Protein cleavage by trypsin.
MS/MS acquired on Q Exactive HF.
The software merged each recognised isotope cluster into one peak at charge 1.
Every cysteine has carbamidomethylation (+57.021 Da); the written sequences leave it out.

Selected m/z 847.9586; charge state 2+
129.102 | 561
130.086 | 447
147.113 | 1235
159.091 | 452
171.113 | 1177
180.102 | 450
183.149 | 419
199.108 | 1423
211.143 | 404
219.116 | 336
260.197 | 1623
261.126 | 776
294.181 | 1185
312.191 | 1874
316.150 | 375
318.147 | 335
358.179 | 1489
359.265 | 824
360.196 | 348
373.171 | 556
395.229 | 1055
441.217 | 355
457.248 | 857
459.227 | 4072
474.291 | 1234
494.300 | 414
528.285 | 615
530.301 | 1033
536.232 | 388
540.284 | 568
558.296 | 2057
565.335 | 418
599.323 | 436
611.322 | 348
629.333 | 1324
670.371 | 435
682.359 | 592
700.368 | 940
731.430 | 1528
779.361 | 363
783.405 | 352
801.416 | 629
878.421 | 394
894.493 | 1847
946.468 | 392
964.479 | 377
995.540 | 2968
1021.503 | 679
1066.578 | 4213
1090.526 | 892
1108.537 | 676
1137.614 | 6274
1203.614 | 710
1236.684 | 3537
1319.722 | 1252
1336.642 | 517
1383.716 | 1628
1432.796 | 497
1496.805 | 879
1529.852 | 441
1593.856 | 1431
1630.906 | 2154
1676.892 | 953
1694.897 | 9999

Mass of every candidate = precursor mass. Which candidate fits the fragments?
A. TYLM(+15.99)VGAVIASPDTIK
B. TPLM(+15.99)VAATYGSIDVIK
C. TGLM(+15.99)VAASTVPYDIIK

Which one? B, TPLM(+15.99)VAATYGSIDVIK. How many b and y ions match? 3 for A, 24 for B and 3 for C.

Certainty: 0.99
Assigned peaks:
147.113  y1
260.197  y2
359.265  y3
474.291  y4
731.430  y7
894.493  y8
995.540  y9
1066.578  y10
1137.614  y11
1236.684  y12
1383.716  y13
1496.805  y14
1593.856  y15
199.108  b2
312.191  b3
459.227  b4
558.296  b5
629.333  b6
700.368  b7
801.416  b8
964.479  b9
1021.503  b10
1108.537  b11
1336.642  b13
129.102  y1-H2O
130.086  y1-NH3
1319.722  y13-CH4SO
1432.796  y14-CH4SO
1529.852  y15-CH4SO
294.181  b3-H2O
395.229  b4-CH4SO
441.217  b4-H2O
494.300  b5-CH4SO
540.284  b5-H2O
565.335  b6-CH4SO
611.322  b6-H2O
682.359  b7-H2O
783.405  b8-H2O
946.468  b9-H2O
1090.526  b11-H2O
1203.614  b12-H2O
171.113  a2
530.301  a5
1694.897  precursor
183.149  internal-PL-CO
211.143  internal-PL
261.126  internal-LM(+15.99)
316.150  internal-SID
318.147  internal-M(+15.99)VA
358.179  internal-PLM(+15.99)
360.196  internal-LM(+15.99)V
373.171  internal-GSID
457.248  internal-PLM(+15.99)V
528.285  internal-PLM(+15.99)VA
599.323  internal-PLM(+15.99)VAA